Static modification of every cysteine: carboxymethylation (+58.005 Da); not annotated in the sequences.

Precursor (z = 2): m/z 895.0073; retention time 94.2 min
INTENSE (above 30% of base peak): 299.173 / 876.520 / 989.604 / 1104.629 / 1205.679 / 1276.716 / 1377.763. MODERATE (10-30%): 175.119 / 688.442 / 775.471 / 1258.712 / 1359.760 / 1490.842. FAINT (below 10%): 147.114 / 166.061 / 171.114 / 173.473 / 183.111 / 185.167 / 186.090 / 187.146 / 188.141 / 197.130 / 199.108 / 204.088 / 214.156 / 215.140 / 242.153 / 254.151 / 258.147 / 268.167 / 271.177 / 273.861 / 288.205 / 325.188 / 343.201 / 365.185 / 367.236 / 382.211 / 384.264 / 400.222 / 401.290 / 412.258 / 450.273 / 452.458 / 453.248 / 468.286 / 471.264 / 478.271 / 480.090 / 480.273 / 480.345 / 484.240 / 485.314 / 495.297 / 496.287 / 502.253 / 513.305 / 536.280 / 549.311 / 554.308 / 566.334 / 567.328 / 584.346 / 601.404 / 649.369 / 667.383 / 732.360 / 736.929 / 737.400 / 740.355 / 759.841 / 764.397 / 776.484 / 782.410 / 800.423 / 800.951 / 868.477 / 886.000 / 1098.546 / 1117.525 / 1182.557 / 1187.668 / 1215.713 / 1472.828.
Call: LGQLTATDITSSSLLLR (99%)
PTMs: none
Chemical formula: C77H137N21O27
Calculated monoisotopic mass: 1787.9993 Da
Share of listed intensity explained: 82%
Backbone bonds with an ion: 14 of 16
Neutral mass: 1788.000 Da
Order taken from the database: L1-G2, S13-L14
Peak labels:
- 1377.763: y13
- 1205.679: y11
- 1276.716: y12
- 299.173: b3
- 876.520: y8
- 1104.629: y10
- 989.604: y9
- 1490.842: y14
- 775.471: y7
- 175.119: y1
- 688.442: y6
- 1258.712: y12-H2O
- 1359.760: y13-H2O
- 566.334: b6-H2O
- 412.258: b4
- 886.000: parent-H2O 2+
- 288.205: y2
- 400.222: int. GQLT
- 584.346: b6
- 513.305: b5
- 384.264: y3-NH3
- 271.177: a3
- 601.404: y5
- 214.156: int. QL-CO
- 800.951: y15-H2O 2+
- 325.188: int. QLT-H2O
- 736.929: y14-H2O 2+
- 1187.668: y11-H2O
- 215.140: int. LT
- 197.130: int. LT-H2O
- 800.423: b8
- 186.090: int. GQ
- 1472.828: y14-H2O
- 171.114: b2
- 401.290: y3
- 782.410: b8-H2O
- 667.383: b7-H2O
- 485.314: a5
- 242.153: int. QL
- 187.146: int. LT-CO
- 343.201: int. QLT

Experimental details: Sampled organism(s): Sus scrofa. Sample details: material: vocal fold; treatment: decellularized. The proteins underwent trypsin digestion. Note that the instrument was Orbitrap Fusion.